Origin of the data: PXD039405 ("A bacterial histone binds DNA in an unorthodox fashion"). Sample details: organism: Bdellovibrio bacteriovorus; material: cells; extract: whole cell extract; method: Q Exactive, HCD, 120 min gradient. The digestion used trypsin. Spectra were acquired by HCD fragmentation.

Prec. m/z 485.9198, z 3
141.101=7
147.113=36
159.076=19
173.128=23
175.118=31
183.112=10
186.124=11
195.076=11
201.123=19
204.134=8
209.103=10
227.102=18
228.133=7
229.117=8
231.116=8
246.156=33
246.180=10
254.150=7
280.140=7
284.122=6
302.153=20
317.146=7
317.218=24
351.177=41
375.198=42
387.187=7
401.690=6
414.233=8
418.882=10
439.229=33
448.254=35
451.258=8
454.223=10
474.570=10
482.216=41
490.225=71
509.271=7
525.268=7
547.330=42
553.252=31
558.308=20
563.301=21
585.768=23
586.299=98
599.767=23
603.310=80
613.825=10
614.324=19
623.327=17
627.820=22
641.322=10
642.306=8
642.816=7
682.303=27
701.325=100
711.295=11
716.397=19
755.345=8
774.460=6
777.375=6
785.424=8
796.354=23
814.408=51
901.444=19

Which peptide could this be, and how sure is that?
HAAAMAENIVMAVK, confident, 99%

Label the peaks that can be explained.
147.113 → y1
209.103 → b2
246.180 → y2
280.140 → b3
302.153 → int. VMA
317.218 → y3
351.177 → b4
448.254 → y4
454.223 → a5
482.216 → b5
547.330 → y5
553.252 → b6
682.303 → b7
774.460 → y7
796.354 → b8

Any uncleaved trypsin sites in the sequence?
None present.

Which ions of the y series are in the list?
y1, y2, y3, y4, y5 and y7.